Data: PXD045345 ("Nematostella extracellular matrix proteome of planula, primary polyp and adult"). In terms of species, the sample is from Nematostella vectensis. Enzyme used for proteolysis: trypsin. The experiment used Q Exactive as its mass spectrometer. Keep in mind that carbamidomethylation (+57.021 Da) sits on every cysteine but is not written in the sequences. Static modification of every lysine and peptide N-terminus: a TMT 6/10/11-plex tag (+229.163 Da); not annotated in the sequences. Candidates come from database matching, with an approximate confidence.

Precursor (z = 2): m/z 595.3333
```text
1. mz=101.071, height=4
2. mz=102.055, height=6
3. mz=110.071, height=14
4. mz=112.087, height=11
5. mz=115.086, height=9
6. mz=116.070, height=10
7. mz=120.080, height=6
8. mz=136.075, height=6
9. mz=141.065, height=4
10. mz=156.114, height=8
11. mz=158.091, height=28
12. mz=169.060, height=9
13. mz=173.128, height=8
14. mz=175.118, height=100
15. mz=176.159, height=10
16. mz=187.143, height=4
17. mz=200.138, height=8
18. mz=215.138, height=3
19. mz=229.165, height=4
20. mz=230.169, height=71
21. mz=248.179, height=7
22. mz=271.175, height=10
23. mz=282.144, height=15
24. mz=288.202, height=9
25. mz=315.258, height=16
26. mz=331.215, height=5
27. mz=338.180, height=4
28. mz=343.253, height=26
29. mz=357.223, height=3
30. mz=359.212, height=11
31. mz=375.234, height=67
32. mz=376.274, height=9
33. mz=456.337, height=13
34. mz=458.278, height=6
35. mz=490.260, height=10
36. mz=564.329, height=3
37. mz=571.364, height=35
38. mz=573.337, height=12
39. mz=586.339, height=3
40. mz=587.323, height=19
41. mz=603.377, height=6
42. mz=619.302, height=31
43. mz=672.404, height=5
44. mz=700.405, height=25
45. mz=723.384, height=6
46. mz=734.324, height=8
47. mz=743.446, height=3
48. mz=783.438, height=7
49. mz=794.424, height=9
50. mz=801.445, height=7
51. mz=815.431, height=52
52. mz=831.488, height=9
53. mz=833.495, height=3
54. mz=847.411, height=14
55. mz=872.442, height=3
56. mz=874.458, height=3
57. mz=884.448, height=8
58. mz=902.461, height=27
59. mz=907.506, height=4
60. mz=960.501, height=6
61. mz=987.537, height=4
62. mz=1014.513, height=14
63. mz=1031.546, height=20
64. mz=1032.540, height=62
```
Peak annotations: 175.12 (y1), 288.20 (y2), 375.23 (y3), 490.26 (y4), 619.30 (y5), 734.32 (y6), 847.41 (y7), 343.25 (b1), 456.34 (b2), 571.36 (b3), 700.41 (b4), 815.43 (b5), 902.46 (b6), 158.09 (y1-NH3), 271.18 (y2-NH3), 357.22 (y3-H2O), 884.45 (b6-H2O), 315.26 (a1), 102.06 (imm. E), 112.09 (imm. R-NH3), 230.17 (tag ion)
Candidate peptides:
1) LIDEDSLR (high, 99%)
Modifications: only the fixed ones; Monoisotopic mass: 1188.6553 Da; Precursor mass error: -2.7 ppm; Backbone bonds with an ion: 7 of 7; Source protein: Uncharacterized protein (NEMVEDRAFT_v1g247432, A7SU74); Location: 283-290; Precursor neutral mass: 1188.652 Da; Order not shown by the fragments: none